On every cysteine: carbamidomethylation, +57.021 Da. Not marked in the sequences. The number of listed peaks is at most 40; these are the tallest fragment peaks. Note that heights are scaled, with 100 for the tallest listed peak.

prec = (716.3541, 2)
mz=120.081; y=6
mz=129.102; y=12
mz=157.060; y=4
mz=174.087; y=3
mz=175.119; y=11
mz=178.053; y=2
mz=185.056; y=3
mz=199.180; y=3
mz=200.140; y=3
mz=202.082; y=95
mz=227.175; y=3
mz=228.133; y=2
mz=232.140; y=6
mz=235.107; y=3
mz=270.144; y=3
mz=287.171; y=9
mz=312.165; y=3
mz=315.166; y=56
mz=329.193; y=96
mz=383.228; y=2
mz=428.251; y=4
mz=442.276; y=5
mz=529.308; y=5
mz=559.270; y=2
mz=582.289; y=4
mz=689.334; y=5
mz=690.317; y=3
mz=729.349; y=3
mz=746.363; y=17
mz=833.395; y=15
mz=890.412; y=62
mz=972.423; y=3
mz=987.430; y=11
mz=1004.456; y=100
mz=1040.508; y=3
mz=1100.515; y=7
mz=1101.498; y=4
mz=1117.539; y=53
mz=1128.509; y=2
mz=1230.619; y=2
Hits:
1. SNILNGSGCSIPGR, 0.99
Mods: only the fixed ones; Formula: C57H98N20O21S; Calculated mass: 1430.6936 Da; Precursor error: +0.0 ppm; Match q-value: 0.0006; Neutral mass: 1430.694 Da; Order taken from the database: S1-N2
Ions assigned:
mz=120.081; y=6; assignment=unassigned
mz=129.102; y=12; assignment=unassigned
mz=157.060; y=4; assignment=unassigned
mz=174.087; y=3; assignment=a2
mz=175.119; y=11; assignment=y1
mz=178.053; y=2; assignment=unassigned
mz=185.056; y=3; assignment=b2-NH3
mz=199.180; y=3; assignment=int(IL-CO)
mz=200.140; y=3; assignment=int(NI-CO)
mz=202.082; y=95; assignment=b2
mz=227.175; y=3; assignment=int(IL)
mz=228.133; y=2; assignment=int(NI)
mz=232.140; y=6; assignment=y2
mz=235.107; y=3; assignment=unassigned
mz=270.144; y=3; assignment=unassigned
mz=287.171; y=9; assignment=a3
mz=312.165; y=3; assignment=y3-NH3
mz=315.166; y=56; assignment=b3
mz=329.193; y=96; assignment=y3
mz=383.228; y=2; assignment=unassigned
mz=428.251; y=4; assignment=b4
mz=442.276; y=5; assignment=y4
mz=529.308; y=5; assignment=y5
mz=559.270; y=2; assignment=y11++
mz=582.289; y=4; assignment=b6-NH3
mz=689.334; y=5; assignment=y6
mz=690.317; y=3; assignment=unassigned
mz=729.349; y=3; assignment=unassigned
mz=746.363; y=17; assignment=y7
mz=833.395; y=15; assignment=y8
mz=890.412; y=62; assignment=y9
mz=972.423; y=3; assignment=b10-H2O
mz=987.430; y=11; assignment=y10-NH3
mz=1004.456; y=100; assignment=y10
mz=1040.508; y=3; assignment=unassigned
mz=1100.515; y=7; assignment=y11-NH3
mz=1101.498; y=4; assignment=unassigned
mz=1117.539; y=53; assignment=y11
mz=1128.509; y=2; assignment=unassigned
mz=1230.619; y=2; assignment=y12

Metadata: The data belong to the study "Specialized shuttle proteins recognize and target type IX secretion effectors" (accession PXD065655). The sample was prepared from Flavobacterium johnsoniae. Conditions of this sample: strain: CJ1827 (streptomycin-resistant derivative of ATCC 17061); material: cell lysate; medium: Casitone Yeast Extract (CYE); extract: anti-GFP co-immunoprecipitation after DSSO cross-linking. The peptides result from digestion with trypsin. Instrument for these spectra: Q Exactive Plus. Fragment peaks have been charge-reduced to 1+ wherever their charge could be determined.